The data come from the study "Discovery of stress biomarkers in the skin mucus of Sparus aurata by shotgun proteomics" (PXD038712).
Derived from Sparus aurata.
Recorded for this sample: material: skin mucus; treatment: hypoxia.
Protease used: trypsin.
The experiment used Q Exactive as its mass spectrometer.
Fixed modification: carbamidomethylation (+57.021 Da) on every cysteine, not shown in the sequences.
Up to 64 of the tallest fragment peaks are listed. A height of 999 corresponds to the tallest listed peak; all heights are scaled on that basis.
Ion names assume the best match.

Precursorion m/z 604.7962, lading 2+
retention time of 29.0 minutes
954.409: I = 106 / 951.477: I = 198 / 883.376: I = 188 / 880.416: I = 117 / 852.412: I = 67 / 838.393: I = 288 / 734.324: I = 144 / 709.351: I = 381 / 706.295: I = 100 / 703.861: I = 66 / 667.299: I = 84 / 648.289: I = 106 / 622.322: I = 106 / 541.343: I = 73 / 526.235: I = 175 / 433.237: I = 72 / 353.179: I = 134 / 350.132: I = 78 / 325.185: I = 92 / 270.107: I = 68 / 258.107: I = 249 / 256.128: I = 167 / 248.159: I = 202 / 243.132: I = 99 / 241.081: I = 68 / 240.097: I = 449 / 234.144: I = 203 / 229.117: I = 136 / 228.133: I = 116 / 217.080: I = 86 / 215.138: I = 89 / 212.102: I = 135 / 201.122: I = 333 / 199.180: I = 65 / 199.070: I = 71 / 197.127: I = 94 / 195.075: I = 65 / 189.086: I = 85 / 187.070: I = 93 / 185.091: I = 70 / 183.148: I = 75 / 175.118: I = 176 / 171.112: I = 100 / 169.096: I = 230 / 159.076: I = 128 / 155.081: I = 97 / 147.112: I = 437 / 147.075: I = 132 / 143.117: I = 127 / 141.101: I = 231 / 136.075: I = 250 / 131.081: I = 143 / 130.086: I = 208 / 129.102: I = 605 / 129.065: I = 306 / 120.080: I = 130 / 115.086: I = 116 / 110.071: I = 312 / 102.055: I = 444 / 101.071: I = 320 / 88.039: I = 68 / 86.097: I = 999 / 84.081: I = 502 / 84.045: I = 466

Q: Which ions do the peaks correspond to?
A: 147.112 [y1 +K], 248.159 [y2 +T], 622.322 [y5 +CTI], 709.351 [y6 +S], 838.393 [y7 +E], 951.477 [y8 +L], 258.107 [b2 +EQ], 129.102 [y1-H2O], 130.086 [y1-NH3], 240.097 [b2-H2O], 241.081 [b2-NH3], 353.179 [b3-H2O], 102.055 [a1], 84.045 [immonium E-H2O], 84.081 [immonium K-NH3], 86.097 [immonium L/I], 101.071 [immonium Q]

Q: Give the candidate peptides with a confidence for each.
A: EQLESCTITK
ID confidence: 99%
Not ruled out: none found

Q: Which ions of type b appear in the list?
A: b2.

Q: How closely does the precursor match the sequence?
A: Computed m/z 604.7950, giving +2.0 ppm error.